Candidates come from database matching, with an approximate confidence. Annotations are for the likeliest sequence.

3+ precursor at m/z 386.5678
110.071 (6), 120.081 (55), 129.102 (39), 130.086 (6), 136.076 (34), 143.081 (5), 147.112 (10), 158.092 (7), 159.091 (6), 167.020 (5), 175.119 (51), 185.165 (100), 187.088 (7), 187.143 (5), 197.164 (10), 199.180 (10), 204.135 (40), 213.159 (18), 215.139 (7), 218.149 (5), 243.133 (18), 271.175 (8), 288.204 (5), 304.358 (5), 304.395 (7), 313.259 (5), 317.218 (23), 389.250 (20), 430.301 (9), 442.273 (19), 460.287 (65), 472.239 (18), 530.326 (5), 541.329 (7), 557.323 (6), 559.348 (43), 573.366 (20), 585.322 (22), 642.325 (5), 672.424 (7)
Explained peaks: y4 at 460.287, y1 at 175.119, b5 at 585.322, y5 at 573.366, y3 at 389.250, y4-H2O at 442.273, b4 at 472.239, y2-NH3 at 271.175, y1-NH3 at 158.092, y2 at 288.204
Proposed peptide: KVDEILATIR - 99%
Precursor mass error: -0.0 ppm
Intensity explained: 32%
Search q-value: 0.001
Measured neutral mass: 1156.682 Da

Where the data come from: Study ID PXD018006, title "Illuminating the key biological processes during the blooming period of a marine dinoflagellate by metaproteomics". The material is from Prorocentrum donghaiense. Conditions of this sample: material: cells (field phytoplankton); setting: coastal sea, dinoflagellate bloom area; extract: tryptic peptides, high-pH reversed-phase fraction. Proteins were cut into peptides with trypsin. Precursors were fragmented using HCD; instrument: Q Exactive HF.